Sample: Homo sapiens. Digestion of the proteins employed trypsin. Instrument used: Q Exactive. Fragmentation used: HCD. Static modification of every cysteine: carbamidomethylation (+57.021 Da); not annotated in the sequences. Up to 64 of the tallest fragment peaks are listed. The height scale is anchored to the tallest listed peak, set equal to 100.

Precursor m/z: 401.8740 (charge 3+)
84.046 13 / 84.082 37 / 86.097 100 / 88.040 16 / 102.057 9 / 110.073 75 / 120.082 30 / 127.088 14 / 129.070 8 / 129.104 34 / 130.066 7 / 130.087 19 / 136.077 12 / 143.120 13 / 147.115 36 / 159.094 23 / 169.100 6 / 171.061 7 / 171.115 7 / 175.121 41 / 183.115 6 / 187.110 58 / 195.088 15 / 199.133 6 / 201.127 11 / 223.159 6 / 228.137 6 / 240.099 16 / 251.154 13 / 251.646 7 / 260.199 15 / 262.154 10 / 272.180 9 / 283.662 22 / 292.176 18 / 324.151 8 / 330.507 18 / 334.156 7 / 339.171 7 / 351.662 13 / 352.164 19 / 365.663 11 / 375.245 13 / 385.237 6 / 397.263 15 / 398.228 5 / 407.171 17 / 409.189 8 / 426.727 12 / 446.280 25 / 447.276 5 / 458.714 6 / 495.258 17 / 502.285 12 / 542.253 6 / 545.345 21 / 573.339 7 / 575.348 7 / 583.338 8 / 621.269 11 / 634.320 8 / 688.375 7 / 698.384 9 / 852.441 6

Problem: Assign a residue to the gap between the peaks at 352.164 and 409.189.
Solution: The gap is 57.025, which matches glycine (G), residue mass 57.021.

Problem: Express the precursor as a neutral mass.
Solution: 1202.600 Da. Working: subtract the proton mass 1.00728 from the m/z, then multiply by 3.

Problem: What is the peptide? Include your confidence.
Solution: {"DVHGPDWHLK": "confident"}

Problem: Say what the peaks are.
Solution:
| m/z | ion |
|---|---|
| 84.08 | K-NH3 immonium |
| 86.10 | L/I immonium |
| 88.04 | a1 |
| 110.07 | H immonium |
| 129.10 | y1-H2O |
| 130.09 | y1-NH3 |
| 147.12 | y1 |
| 159.09 | W immonium |
| 187.11 | a2 |
| 195.09 | internal-HG |
| 199.13 | y3++ |
| 223.16 | internal-HL-CO |
| 251.15 | internal-HL |
| 260.20 | y2 |
| 283.66 | y4-NH3++ |
| 292.18 | y4++ |
| 324.15 | internal-WH |
| 330.51 | y8+++ |
| 334.16 | b3-H2O |
| 352.16 | b3 |
| 397.26 | y3 |
| 407.17 | internal-HGPD |
| 409.19 | b4 |
| 426.73 | y7++ |
| 495.26 | y8++ |
| 583.34 | y4 |
| 621.27 | b6 |
| 852.44 | y7 |